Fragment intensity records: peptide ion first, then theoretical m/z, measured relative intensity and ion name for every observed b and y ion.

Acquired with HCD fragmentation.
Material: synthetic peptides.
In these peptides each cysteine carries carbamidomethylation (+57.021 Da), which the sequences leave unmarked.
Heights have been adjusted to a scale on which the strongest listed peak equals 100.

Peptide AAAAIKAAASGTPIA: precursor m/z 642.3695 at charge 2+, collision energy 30
(143.081,9.0) "b2"; (203.139,6.0) "y2"; (214.119,9.0) "b3"; (285.156,18.0) "b4"; (300.192,100.0) "y3"
(398.240,12.0) "b5"; (401.239,2.0) "y4"; (492.777,9.0) "b12++"; (526.335,4.0) "b6"; (541.304,4.0) "b13++"
(545.293,2.0) "y6"; (597.372,10.0) "b7"; (668.409,11.0) "b8"; (739.446,11.0) "b9"; (826.478,6.0) "b10"
(883.500,7.0) "b11"; (886.499,5.0) "y10"; (984.547,43.0) "b12"; (999.583,2.0) "y11"

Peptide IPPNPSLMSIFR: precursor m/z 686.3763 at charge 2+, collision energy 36
(175.119,14.0) "y1"; (211.144,13.0) "b2"; (322.187,4.0) "y2"; (435.271,1.0) "y3"; (475.760,11.0) "y8++"
(522.303,8.0) "y4"; (532.781,1.0) "y9++"; (581.308,9.0) "y10++"; (629.834,100.0) "y11++"; (653.344,10.0) "y5"
(766.428,7.0) "y6"; (853.460,10.0) "y7"; (950.513,76.0) "y8"; (1064.556,16.0) "y9"; (1161.609,92.0) "y10"
(1258.661,4.0) "y11"

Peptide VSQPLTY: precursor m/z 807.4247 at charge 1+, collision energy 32
(182.081,11.0) "y1"; (187.108,4.0) "b2"; (283.129,82.0) "y2"; (315.166,13.0) "b3"; (396.213,10.0) "y3"
(412.219,14.0) "b4"; (493.266,100.0) "y4"; (525.303,5.0) "b5"; (626.351,4.0) "b6"

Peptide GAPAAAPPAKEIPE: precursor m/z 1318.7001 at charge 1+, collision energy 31
(226.119,2.0) "b3"; (245.113,2.0) "y2"; (297.156,3.0) "b4"; (368.193,9.0) "b5"; (439.230,11.0) "b6"
(536.283,8.0) "b7"; (615.335,4.0) "y5"; (633.336,2.0) "b8"; (704.373,5.0) "b9"; (783.425,4.0) "y7"
(880.477,100.0) "y8"; (951.515,5.0) "y9"; (961.510,29.0) "b11"; (1022.552,2.0) "y10"; (1074.594,49.0) "b12"
(1171.647,2.0) "b13"; (1190.642,8.0) "y12"

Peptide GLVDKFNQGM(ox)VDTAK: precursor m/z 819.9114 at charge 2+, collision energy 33
(147.113,71.0) "y1"; (171.113,88.0) "b2"; (218.150,58.0) "y2"; (270.181,40.0) "b3"; (319.198,100.0) "y3"
(385.208,42.0) "b4"; (434.225,69.0) "y4"; (480.251,4.0) "b9++"; (513.303,13.0) "b5"; (533.293,33.0) "y5"
(553.769,5.0) "b10++"; (627.811,42.0) "y11++"; (660.372,61.0) "b6"; (680.328,9.0) "y6"; (685.324,39.0) "y12++"
(734.859,26.0) "y13++"; (737.350,55.0) "y7"; (774.414,21.0) "b7"; (865.408,22.0) "y8"; (902.473,21.0) "b8"
(959.495,5.0) "b9"; (979.451,67.0) "y9"; (1106.530,9.0) "b10"; (1126.520,76.0) "y10"; (1205.598,6.0) "b11"
(1254.615,12.0) "y11"; (1320.625,10.0) "b12"; (1369.642,23.0) "y12"; (1492.710,5.0) "b14"

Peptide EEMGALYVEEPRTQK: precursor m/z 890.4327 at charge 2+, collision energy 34
(147.113,5.0) "y1"; (259.092,38.0) "b2"; (376.219,5.0) "y3"; (390.133,4.0) "b3"; (447.154,4.0) "b4"
(493.767,2.0) "y8++"; (518.192,15.0) "b5"; (532.320,2.0) "y4"; (629.373,100.0) "y5"; (631.276,5.0) "b6"
(631.841,3.0) "y10++"; (758.416,24.0) "y6"; (761.390,3.0) "y13++"; (794.339,2.0) "b7"; (887.458,53.0) "y7"
(986.527,67.0) "y8"; (1149.590,85.0) "y9"; (1262.674,43.0) "y10"; (1333.711,10.0) "y11"; (1390.733,18.0) "y12"
(1521.773,6.0) "y13"

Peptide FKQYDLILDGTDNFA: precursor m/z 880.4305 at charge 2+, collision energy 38
(237.123,91.0) "y2"; (276.171,100.0) "b2"; (351.166,18.0) "y3"; (404.229,98.0) "b3"; (454.747,3.0) "b7++"
(466.193,11.0) "y4"; (567.293,30.0) "b4"; (682.320,43.0) "b5"; (795.404,56.0) "b6"; (852.373,3.0) "y8"
(908.488,46.0) "b7"; (1021.572,15.0) "b8"; (1136.599,9.0) "b9"; (1193.620,2.0) "b10"; (1409.695,3.0) "b12"
(1523.738,2.0) "b13"

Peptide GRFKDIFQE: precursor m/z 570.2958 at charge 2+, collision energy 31
(148.060,11.2) "y1"; (214.130,8.8) "b2"; (276.119,18.8) "y2"; (302.664,3.8) "b5++"; (359.206,10.0) "b6++"
(361.198,3.8) "b3"; (423.187,10.0) "y3"; (432.740,10.0) "b7++"; (489.293,12.5) "b4"; (496.769,17.5) "b8++"
(604.320,100.0) "b5"; (717.404,56.2) "b6"; (864.473,68.8) "b7"; (926.462,2.5) "y7"; (992.531,7.5) "b8"

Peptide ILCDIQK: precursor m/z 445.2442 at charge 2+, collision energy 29
(147.113,7.0) "y1"; (227.175,15.0) "b2"; (275.171,18.0) "y2"; (332.160,2.0) "y5++"; (387.206,1.0) "b3"
(388.255,14.0) "y3"; (388.702,6.0) "y6++"; (502.233,7.0) "b4"; (503.282,12.0) "y4"; (663.313,100.0) "y5"
(776.397,56.0) "y6"